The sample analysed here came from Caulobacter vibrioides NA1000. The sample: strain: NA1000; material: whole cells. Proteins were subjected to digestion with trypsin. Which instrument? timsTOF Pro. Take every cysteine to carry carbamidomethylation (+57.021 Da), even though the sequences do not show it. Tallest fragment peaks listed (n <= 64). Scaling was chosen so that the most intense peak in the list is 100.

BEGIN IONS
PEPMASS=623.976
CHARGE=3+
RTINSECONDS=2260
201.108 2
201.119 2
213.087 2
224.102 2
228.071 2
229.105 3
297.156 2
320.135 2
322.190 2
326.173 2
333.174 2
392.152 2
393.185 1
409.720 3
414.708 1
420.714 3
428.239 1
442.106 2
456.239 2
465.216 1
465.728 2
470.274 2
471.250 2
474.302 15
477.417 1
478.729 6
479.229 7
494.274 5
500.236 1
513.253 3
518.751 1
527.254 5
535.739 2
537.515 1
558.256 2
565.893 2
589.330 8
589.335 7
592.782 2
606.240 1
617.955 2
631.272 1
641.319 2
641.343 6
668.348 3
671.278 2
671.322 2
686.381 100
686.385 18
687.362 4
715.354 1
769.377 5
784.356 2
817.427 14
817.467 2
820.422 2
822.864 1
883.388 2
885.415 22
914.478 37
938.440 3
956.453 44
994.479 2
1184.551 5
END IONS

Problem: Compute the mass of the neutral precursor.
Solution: 1868.906 Da = 3 × (m/z − 1.00728).

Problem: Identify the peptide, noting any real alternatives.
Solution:
1. TAIHAFEDAPMPDLVSR (very high, 99%)

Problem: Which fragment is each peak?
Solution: y4 (474.302), y5 (589.330), y6 (686.381), y7 (817.427), y8 (914.478), b5 (494.274), b6 (641.343), b8 (885.415), b9 (956.453), b9^2 (478.729), b10^2 (527.254), b11 (1184.551), b11^2 (592.782), y13-H2O^2 (715.354), b9-H2O (938.440), int(PD) (213.087), int(AIH) (322.190), int(PDL) (326.173)